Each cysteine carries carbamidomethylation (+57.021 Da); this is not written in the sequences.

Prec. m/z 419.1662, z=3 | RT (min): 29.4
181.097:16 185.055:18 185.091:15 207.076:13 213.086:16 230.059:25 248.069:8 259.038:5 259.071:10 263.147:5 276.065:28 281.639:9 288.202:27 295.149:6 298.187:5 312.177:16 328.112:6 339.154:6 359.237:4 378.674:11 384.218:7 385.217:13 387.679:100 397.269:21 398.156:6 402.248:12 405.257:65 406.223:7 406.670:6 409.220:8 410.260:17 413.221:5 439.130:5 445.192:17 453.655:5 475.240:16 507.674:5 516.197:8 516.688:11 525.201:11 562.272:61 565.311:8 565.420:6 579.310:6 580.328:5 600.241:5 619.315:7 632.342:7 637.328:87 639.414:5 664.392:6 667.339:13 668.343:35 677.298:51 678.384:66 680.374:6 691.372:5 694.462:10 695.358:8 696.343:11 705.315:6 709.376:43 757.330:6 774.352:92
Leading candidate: [Carbamyl]-YCDPDSYHR, probability 99%
PTMs: carbamylation on the N-terminus
Cleavages seen: 7 of 8
From protein: Splicing factor U2AF 65 kDa subunit (U2AF2, P26368)
Protein positions: 463-471
Precursor neutral mass: 1254.477 Da
Explained peaks:
b1	207.076
y4(2+)	281.639
y2-NH3	295.149
y2	312.177
int. DPD	328.112
y5(2+)	339.154
y6-H2O(2+)	378.674
y6(2+)	387.679
y7(2+)	445.192
y3	475.240
y8-H2O(2+)	516.197
y4	562.272
int. PDSYH	600.241
y5	677.298
y6-NH3	757.330
y6	774.352

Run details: The sample derives from Homo sapiens. Proteins were proteolysed with trypsin. The experiment used HCD for fragmentation.